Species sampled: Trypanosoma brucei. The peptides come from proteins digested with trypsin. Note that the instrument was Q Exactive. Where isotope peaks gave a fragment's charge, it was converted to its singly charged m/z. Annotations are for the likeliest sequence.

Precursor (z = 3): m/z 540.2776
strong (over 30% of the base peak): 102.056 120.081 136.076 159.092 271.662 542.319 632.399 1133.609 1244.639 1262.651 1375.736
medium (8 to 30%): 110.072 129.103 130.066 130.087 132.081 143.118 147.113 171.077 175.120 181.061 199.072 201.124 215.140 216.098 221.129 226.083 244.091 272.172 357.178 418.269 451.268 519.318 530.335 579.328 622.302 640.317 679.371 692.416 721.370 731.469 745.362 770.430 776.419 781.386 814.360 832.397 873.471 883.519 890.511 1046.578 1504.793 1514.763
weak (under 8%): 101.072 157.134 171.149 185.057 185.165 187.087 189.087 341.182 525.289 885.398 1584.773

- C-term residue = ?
  R (arginine).

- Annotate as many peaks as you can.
  102.056: immonium E | 136.076: immonium Y | 175.120: y1 | 216.098: a2 | 226.083: b2-H2O | 244.091: b2 | 271.662: y4^2+ | 272.172: y2 | 357.178: b3 | 525.289: y4-NH3 | 542.319: y4 | 640.317: y5-NH3 | 679.371: y11-H2O^2+ | 770.430: y6 | 883.519: y7 | 1046.578: y8 | 1133.609: y9 | 1244.639: y10-H2O | 1262.651: y10 | 1375.736: y11 | 1504.793: y12

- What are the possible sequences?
  1. NELESYILDNRPR: 0.99